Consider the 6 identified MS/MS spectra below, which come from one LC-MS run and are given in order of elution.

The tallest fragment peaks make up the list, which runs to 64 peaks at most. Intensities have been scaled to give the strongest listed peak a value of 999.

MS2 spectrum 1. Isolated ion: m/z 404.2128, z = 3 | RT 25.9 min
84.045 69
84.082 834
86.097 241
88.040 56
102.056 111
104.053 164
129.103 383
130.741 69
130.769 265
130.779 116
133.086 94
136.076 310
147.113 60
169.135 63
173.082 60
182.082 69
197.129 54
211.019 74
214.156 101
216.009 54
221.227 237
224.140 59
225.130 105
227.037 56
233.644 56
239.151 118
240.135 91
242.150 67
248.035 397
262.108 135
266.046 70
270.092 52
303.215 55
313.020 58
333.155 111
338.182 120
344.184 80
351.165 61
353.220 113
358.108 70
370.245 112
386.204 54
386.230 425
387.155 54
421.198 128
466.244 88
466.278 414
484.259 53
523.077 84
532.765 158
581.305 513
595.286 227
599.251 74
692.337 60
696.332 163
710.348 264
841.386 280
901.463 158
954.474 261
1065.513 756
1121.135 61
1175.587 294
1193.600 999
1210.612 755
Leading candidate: KQIMEDKRY (firm)
Fragment annotation:
84.045,imm. E-H2O
84.082,imm. K-NH3
86.097,imm. L/I
88.040,imm. D
102.056,imm. E
104.053,imm. M
136.076,imm. Y
182.082,y(1)
225.130,y(3)-NH3++
233.644,y(3)++
239.151,b(2)-H2O
240.135,b(2)-NH3
338.182,y(2)
353.220,b(3)-NH3
370.245,b(3)
421.198,y(6)++
466.278,y(3)
484.259,b(4)-NH3
532.765,y(8)-H2O++
581.305,y(4)
692.337,y(5)-H2O
710.348,y(5)
841.386,y(6)
954.474,y(7)
1065.513,y(8)-NH3

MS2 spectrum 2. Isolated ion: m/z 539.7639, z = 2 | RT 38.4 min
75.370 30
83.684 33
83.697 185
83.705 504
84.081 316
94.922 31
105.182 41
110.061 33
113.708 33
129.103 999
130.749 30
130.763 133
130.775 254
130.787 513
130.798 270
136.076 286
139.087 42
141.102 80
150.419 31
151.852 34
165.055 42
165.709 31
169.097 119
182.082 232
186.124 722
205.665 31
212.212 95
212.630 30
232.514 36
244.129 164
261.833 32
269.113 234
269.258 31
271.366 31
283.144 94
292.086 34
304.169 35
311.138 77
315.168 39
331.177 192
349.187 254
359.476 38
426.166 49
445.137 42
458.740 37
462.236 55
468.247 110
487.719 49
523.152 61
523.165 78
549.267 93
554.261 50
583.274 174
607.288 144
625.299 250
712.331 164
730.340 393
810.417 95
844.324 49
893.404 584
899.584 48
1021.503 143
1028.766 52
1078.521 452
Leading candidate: GKYFDKASY (firm)
Fragment annotation:
84.081,imm. K-NH3
136.076,imm. Y
169.097,b(2)-NH3
182.082,y(1)
186.124,b(2)
269.113,y(2)
315.168,int DKA
331.177,b(3)-H2O
349.187,b(3)
426.166,int YFD
462.236,int FDKA
468.247,y(4)
554.261,int KYFD
583.274,y(5)
712.331,y(6)-H2O
730.340,y(6)
810.417,b(7)
893.404,y(7)
1021.503,y(8)
1078.521,p

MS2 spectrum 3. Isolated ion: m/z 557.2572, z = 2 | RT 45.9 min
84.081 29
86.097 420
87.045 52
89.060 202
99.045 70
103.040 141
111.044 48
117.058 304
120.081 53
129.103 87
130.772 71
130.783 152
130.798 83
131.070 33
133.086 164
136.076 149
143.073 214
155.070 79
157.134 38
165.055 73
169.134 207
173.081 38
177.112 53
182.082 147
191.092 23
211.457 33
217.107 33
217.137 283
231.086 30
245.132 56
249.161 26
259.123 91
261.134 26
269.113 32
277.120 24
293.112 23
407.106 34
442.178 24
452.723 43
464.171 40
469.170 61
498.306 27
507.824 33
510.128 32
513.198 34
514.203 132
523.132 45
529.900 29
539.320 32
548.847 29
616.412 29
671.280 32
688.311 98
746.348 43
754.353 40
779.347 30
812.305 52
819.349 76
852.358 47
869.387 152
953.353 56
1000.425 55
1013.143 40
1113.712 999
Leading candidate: IMDC[Carbamidomethyl]KGNLY (firm)
Fragment annotation:
84.081,imm. K-NH3
86.097,imm. L/I
136.076,imm. Y
182.082,y(1)
217.137,a(2)
245.132,b(2)
407.106,int MDC[Carbamidomethyl]
754.353,y(6)
819.349,b(7)
852.358,y(7)-NH3
869.387,y(7)
1000.425,y(8)

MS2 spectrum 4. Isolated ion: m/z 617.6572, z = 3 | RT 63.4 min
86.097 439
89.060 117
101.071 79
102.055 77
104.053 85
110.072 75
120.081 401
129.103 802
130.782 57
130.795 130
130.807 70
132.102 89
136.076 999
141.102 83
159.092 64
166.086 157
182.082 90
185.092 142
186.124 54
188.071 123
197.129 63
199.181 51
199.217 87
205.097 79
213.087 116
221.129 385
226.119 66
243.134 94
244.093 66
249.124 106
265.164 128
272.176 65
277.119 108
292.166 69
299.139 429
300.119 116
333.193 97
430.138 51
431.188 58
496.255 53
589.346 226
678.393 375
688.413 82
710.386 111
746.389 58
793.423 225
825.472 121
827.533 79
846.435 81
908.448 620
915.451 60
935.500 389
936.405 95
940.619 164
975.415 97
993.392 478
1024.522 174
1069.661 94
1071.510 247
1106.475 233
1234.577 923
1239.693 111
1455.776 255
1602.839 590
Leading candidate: TFFSETGAGKHVPRAVF (good)
Fragment annotation:
102.055,imm. E
110.072,imm. H
120.081,imm. F
166.086,y(1)
221.129,a(2)
249.124,b(2)
589.346,y(5)
688.413,y(6)
825.472,y(7)
1239.693,y(12)
1455.776,y(14)
1602.839,y(15)
Likely interfering peptide: DPSPQTIYKW, 2+, precursor 617.81. Ions: y(1) 205.097, b(2) 213.087, b(3) 300.119, y(2) 333.193, y(3) 496.255, y(5) 710.386, y(7) 935.500

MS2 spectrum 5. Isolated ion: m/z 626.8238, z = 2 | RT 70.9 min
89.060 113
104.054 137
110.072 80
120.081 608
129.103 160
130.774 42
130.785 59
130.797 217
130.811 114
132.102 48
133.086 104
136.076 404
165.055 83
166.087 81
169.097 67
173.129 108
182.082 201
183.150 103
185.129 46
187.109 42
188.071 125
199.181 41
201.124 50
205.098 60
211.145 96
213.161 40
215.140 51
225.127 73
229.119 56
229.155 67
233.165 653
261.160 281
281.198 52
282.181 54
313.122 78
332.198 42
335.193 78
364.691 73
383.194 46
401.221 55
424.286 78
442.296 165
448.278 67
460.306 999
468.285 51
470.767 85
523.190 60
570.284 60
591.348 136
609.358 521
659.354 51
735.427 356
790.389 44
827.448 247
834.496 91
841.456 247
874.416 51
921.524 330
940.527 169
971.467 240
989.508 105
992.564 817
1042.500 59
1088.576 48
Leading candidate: LPAPPHIDVMY (firm)
Fragment annotation:
104.054,imm. M
110.072,imm. H
136.076,imm. Y
182.082,y(1)
183.150,a(2)
211.145,b(2)
282.181,b(3)
313.122,y(2)
470.767,b(9)++
570.284,y(10)++
659.354,int PPHIDV
841.456,b(8)
874.416,y(7)
940.527,b(9)
971.467,y(8)
1042.500,y(9)

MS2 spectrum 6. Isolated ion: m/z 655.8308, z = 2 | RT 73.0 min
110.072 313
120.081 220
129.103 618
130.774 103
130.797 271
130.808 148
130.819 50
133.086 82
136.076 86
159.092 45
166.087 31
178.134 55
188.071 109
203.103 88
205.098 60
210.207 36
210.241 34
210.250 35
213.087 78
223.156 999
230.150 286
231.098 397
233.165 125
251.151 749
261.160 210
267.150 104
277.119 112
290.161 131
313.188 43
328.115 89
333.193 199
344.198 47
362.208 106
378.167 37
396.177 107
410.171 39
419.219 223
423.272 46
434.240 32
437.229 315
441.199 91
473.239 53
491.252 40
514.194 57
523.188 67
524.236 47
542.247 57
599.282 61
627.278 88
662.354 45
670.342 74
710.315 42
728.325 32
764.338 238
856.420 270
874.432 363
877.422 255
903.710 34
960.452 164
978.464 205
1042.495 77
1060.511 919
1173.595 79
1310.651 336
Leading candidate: HIWPDDITKW (firm)
Fragment annotation:
110.072,imm. H
159.092,imm. W
205.098,y(1)
213.087,int PD
223.156,a(2)
230.150,int TK
251.151,b(2)
328.115,int PDD
333.193,y(2)
419.219,b(3)-H2O
434.240,y(3)
437.229,b(3)
441.199,int PDDI
514.194,int WPDD
542.247,int PDDIT
662.354,y(5)
670.342,int PDDITK
764.338,b(6)
856.420,y(7)-H2O
874.432,y(7)
877.422,b(7)
960.452,b(8)-H2O
978.464,b(8)
1042.495,y(8)-H2O
1060.511,y(8)
1173.595,y(9)
1310.651,p

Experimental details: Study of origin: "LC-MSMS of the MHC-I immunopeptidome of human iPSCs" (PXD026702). The sample analysed here came from Homo sapiens. The study profiles MHC class I-presented peptides of human induced pluripotent stem cells to find pluripotency-associated peptides that could serve as shared tumor-specific antigens. Three iPSC lines were analysed either untreated or after interferon gamma treatment to raise MHC-I levels, each in two technical injections. Experimental condition: strain: Fibro-iPSC; material: cells; treatment: interferon gamma; dose: 40 ng/mL; time: 72 hours; extract: MHC class I immunoprecipitation (W6/32). Which protease was used? None; the peptides were measured undigested. Spectra were acquired on Q Exactive HF.